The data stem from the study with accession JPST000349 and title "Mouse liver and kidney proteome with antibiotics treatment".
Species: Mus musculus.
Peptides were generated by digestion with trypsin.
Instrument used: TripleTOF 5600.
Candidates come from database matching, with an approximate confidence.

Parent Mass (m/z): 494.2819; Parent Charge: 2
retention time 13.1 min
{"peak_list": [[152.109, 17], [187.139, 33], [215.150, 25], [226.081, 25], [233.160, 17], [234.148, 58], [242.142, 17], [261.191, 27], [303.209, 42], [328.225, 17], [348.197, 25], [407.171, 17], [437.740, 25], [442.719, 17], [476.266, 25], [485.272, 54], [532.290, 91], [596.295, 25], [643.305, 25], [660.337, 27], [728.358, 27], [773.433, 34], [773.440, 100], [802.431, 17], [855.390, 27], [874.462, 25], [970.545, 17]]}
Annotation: y2 303.21, b3 328.23, y7++ 437.74, precursor-H2O++ 485.27, y4 532.29, y5-NH3 643.31, y5 660.34, y6 773.43, y7 874.46
Sequence: LTLQNDKR, probability 98%
Modified residues: none | Theoretical neutral mass: 986.5509 Da | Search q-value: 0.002 | Protein match: Phospholipid scramblase 2 (Plscr2, Q9DCW2) | Residues: 215-222 | Observed mass: 986.549 Da